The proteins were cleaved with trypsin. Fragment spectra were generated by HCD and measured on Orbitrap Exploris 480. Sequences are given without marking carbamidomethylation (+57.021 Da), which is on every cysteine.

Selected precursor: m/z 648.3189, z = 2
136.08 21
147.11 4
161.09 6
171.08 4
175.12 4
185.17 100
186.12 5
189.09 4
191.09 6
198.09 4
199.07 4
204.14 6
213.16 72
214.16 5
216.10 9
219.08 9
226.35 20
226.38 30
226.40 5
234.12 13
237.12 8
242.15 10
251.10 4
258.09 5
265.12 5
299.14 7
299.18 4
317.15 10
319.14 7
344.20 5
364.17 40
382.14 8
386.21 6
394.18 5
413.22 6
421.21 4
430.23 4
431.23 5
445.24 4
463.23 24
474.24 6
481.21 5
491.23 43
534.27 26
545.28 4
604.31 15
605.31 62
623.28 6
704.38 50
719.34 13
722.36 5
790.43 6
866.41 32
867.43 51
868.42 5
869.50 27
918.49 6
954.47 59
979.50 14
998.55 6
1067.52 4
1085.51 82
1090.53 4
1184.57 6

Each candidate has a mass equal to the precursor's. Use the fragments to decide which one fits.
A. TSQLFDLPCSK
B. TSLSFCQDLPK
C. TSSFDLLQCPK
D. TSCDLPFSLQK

A, that is, TSQLFDLPCSK.

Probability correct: 99%
Fragment matches:
- y4, 491.23
- y7, 866.41
- y5, 604.31
- y8, 979.50
- y6, 719.34
- b3, 317.15
- b3-H2O, 299.14
- a2, 161.09
- y3, 394.18
- y9-H2O++, 545.28
- b4, 430.23
- y9-NH3, 1090.53
- y1, 147.11
- b2-H2O, 171.08
- b2, 189.09